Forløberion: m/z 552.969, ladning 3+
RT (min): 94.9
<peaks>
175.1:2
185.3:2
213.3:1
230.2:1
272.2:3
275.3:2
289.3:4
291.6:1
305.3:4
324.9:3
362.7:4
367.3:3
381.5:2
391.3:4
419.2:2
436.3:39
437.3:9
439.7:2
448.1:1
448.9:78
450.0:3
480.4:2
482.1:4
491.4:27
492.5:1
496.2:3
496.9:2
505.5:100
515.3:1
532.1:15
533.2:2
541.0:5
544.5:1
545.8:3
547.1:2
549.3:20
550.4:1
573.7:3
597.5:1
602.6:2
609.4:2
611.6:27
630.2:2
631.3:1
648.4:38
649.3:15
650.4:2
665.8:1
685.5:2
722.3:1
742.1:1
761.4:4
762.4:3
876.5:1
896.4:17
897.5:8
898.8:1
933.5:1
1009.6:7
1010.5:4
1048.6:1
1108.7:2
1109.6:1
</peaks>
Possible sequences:
1. (tmt)-HLEDGDIVLFNR (0.99)
Elemental formula: C71[13C]4H118N19[15N]O22
Share of listed intensity explained: 81%
Bond coverage: 9 of 11
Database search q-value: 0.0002
From protein: DNA-directed RNA polymerase subunit (PAPYR_1199, A0ABQ8UWU1)
Peak identities: 272.2 -> y2-NH3, 275.3 -> y4++, 289.3 -> y2, 305.3 -> b3++, 324.9 -> y5++, 362.7 -> b4++, 367.3 -> b1, 381.5 -> y6++, 391.3 -> b5++, 436.3 -> y3, 437.3 -> y3 iso1, 439.7 -> b6-H2O++, 448.9 -> b6++, 505.5 -> b7++, 545.8 -> b8-H2O++, 549.3 -> y4, 550.4 -> y4 iso1, 611.6 -> b9++, 648.4 -> y5, 649.3 -> y5 iso1, 761.4 -> y6, 762.4 -> y6 iso1, 876.5 -> y7, 896.4 -> b6, 897.5 -> b6 iso1, 933.5 -> y8, 1009.6 -> b7, 1010.5 -> b7 iso1, 1048.6 -> y9, 1108.7 -> b8, 1109.6 -> b8 iso1

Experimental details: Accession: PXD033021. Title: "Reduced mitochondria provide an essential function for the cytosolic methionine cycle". The sample material stems from Paratrimastix pyriformis. Recorded for this sample: material: cells; tmt channels: differential centrifugation subcellular fractions (LOPIT). Protease: trypsin. The mass spectrometer used was Orbitrap Fusion, with CID as the fragmentation method. Fragment tolerance: 0.5 m/z.